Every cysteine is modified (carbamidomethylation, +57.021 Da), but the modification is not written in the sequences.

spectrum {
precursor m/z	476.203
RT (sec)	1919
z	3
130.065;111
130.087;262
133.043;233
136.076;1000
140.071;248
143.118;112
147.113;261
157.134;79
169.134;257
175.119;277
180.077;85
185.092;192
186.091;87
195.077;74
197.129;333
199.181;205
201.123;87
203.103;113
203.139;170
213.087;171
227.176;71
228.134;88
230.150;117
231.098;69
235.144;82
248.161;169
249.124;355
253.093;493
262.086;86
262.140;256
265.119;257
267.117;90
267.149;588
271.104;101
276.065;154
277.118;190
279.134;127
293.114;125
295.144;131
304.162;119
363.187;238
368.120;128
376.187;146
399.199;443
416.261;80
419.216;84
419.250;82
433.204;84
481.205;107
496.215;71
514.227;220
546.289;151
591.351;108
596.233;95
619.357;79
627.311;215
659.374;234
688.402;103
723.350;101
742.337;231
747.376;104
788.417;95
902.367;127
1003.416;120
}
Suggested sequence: FFETCDLDHDK
Assignment confidence: almost certain
Alternative assignments: none
Chemical formula: C62H87N15O22S
Calculated monoisotopic mass: 1425.5871 Da
Share of listed intensity explained: 30%
Protein's organism: Equus caballus
Precursor neutral mass: 1425.587 Da
Identified fragments:
y1 147.113
y2 262.140
y3 399.199
y4 514.227
y5 627.311
y6 742.337
y7 902.367
y8 1003.416
b2 295.144
y1-NH3 130.087
y4-H2O 496.215
a2 267.149
int DHD 368.120
int DLDH 481.205
C(cam) immonium 133.043

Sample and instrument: Sample species: Equus caballus. Enzyme: trypsin. MS/MS acquired on Q Exactive.